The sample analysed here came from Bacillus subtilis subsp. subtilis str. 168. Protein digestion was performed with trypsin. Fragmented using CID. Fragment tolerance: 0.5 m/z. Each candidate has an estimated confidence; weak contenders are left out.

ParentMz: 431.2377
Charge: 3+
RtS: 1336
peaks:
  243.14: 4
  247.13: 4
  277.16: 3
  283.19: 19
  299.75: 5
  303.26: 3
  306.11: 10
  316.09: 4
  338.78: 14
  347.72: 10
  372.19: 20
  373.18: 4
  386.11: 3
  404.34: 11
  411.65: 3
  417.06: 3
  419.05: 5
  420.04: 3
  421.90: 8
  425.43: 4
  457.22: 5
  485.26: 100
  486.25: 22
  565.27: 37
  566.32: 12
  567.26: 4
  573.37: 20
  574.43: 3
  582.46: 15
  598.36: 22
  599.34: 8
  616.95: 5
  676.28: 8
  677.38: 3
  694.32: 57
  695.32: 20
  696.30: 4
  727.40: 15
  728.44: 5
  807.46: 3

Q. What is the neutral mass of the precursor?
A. 1290.691 Da, where the mass equals 3 times (m/z − 1.00728).

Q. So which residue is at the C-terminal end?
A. Residue: lysine (K).

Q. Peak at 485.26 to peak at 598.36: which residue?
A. The gap amounts to 113.10; the matching residue is leucine or isoleucine (L/I) at residue mass 113.08.

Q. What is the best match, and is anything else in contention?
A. RTNLLEMMRK (high, 99%)

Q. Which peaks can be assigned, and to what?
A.
- 243.14: b4++
- 283.19: y4++
- 299.75: b5++
- 303.26: y2
- 338.78: y5-H2O++
- 347.72: y5++
- 372.19: b3
- 373.18: b3 M+1
- 404.34: y6++
- 485.26: b4
- 486.25: b4 M+1
- 565.27: y4
- 566.32: y4 M+1
- 573.37: b9++
- 598.36: b5
- 599.34: b5 M+1
- 676.28: y5-H2O
- 677.38: y5-H2O M+1
- 694.32: y5
- 695.32: y5 M+1
- 727.40: b6
- 728.44: b6 M+1
- 807.46: y6

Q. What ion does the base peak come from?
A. The ion observed at m/z 485.26 is b4. It represents the first 4 residues (RTNL), charge 1+.

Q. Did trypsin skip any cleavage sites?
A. Total missed: 2 (after R1 and R9).

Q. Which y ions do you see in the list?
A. y2, y4, y5 and y6.